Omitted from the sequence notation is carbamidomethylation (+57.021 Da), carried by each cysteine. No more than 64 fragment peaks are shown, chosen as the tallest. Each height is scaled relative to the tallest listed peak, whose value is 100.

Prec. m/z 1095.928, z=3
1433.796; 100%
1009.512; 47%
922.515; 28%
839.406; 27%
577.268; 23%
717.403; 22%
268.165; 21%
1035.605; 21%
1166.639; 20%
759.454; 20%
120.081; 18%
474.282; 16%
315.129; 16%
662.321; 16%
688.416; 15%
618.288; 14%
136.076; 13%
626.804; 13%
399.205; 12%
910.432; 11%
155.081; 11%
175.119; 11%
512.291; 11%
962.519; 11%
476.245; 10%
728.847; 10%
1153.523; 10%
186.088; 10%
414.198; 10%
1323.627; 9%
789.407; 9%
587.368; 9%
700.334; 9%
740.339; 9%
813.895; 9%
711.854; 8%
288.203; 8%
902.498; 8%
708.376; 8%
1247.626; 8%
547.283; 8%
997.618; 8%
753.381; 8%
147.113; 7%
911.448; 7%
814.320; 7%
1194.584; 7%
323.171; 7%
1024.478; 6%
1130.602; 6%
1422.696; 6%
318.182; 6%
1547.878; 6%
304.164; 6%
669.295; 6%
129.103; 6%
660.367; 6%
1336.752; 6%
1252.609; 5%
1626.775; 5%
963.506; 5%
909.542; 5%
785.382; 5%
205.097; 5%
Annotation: 1433.80 is y12, 1009.51 is b10, 922.52 is y7, 839.41 is b8, 717.40 is y12 2+, 268.17 is b3, 1035.61 is y8, 1166.64 is y9, 759.45 is y6, 120.08 is immonium F, 474.28 is y3, 315.13 is int GQE, 688.42 is y5, 136.08 is immonium Y, 399.21 is int PGLM, 910.43 is b9, 155.08 is int PG, 175.12 is y1, 512.29 is int PGLML, 476.25 is b5-NH3, 186.09 is int GQ, 414.20 is int VGQE, 1323.63 is b13, 587.37 is y4, 288.20 is y2, 708.38 is b7, 1194.58 is b12, 323.17 is int PPQ, 1130.60 is y20-NH3 2+, 1422.70 is b14, 318.18 is int FGL, 304.16 is int VFG, 660.37 is y11-NH3 2+, 1336.75 is y11, 1626.78 is b16, 205.10 is int FG
Peptide: GIPPQSQMAVGQEVFGLLPGLMLYATLWLR (near certain)
Modified residues: none; Share of listed intensity explained: 70%; Source protein: Prostaglandin G/H synthase 1 (PTGS1, P23219); Residues: 277-306; Species: Homo sapiens; Observed mass: 3284.762 Da

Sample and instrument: Taxon: Homo sapiens. Recorded for this sample: material: cell line; strain: KURAMOCHI. Digestion: trypsin. These are HCD spectra.